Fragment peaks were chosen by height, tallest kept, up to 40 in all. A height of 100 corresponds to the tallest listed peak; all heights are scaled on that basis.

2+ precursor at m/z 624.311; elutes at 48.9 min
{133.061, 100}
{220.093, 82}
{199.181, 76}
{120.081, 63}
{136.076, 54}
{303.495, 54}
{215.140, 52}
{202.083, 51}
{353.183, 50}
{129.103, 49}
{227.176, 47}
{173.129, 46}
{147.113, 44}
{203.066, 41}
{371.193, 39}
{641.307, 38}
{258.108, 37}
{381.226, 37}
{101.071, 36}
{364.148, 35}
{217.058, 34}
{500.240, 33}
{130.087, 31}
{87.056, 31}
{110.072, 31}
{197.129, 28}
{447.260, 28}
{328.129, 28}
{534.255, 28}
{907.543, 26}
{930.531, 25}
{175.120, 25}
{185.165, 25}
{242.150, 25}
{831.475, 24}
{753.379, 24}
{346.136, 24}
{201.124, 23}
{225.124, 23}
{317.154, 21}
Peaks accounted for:
87.056 immonium N
101.071 immonium Q
133.061 y1
202.083 y2-H2O
203.066 y2-NH3
215.140 a2
220.093 y2
225.124 b2-H2O
346.136 y4-H2O
353.183 b3-H2O
364.148 y4
371.193 b3
500.240 b4
534.255 y6
753.379 b7-H2O
Leading candidate: ELQELTGIGSSN
How sure: confident
Elemental formula: C51H86N14O22
Monoisotopic mass: 1246.6041 Da
Intensity explained: 41%
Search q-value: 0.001
Protein: Replication protein A 70 kDa DNA-binding subunit (RPA1, Q24492)
Protein's organism: Drosophila melanogaster
Precursor neutral mass: 1246.607 Da
Stretches of unproven order: E1-Q3, L5-T6, G7-I8, G9-S10

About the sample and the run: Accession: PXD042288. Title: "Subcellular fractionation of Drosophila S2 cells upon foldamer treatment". Biological source: Drosophila melanogaster. Cells were separated with a subcellular protein fractionation kit with an adapted MNase step, then digested by iST with SP3. Peptides were run on nanoLC C18 with a 50-min gradient and DDA on a Q Exactive HF or Orbitrap Exploris 480. The sample: material: cultured cells; medium: Schneider's Drosophila medium; time: 48 h. Proteolysis: trypsin. The instrument was Q Exactive HF, and the fragmentation method was HCD.